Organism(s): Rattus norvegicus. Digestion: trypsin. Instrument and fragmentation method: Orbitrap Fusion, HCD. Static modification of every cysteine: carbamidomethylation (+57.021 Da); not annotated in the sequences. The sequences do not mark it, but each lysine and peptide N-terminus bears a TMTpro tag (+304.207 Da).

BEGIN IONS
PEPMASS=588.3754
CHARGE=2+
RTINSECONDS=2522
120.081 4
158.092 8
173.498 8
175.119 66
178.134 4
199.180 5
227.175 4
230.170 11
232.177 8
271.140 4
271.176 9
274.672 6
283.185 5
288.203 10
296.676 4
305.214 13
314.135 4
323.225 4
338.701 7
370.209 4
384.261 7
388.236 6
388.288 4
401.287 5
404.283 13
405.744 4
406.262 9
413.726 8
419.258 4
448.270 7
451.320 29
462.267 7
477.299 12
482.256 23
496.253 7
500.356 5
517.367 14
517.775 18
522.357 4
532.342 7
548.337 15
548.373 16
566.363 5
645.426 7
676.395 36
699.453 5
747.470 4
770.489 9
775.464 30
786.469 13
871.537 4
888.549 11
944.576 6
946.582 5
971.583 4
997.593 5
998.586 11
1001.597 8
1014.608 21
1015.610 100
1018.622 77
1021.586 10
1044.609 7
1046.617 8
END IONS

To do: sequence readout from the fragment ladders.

At charge 2+, a precursor m/z of 588.3754 gives a neutral mass of 1174.736 Da.

y-ion ladder, read starting at the C-terminus, from H2O plus a proton (19.018):
y1 175.119: +156.101 = R
y2 288.203: +113.084 = L/I
y3 401.287: +113.084 = L/I
y4 500.356: +99.069 = V
y6 699.453: +199.097 = maybe A + Q; order not shown
y7 770.489: +71.036 = A
Intact peptide (MH+) less the final y ion: 405.25 = T with the terminal +304.21

b series, read from the N-terminus, beginning at a proton (1.007):
b1 406.262: +405.255 = T with the terminal +304.21
b2 477.299: +71.037 = A
b3 548.337: +71.038 = A
b4 676.395: +128.058 = Q
b5 775.464: +99.069 = V
b6 888.549: +113.085 = L/I
End of the b ladder to MH+ - H2O: 269.18 = maybe L/I + R; order not shown

It matches TAAQVLIR, which is 1174.736 Da by calculation. Telling L from I takes more than these masses.

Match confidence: high
Fragment matches:
175.119	y1
288.203	y2
401.287	y3
500.356	y4
699.453	y6
770.489	y7
406.262	b1
477.299	b2
548.337	b3
676.395	b4
775.464	b5
888.549	b6
158.092	y1-NH3
271.176	y2-NH3
384.261	y3-NH3
747.470	a5
271.140	internal AAQ
370.209	internal AAQV
305.214	cleaved tag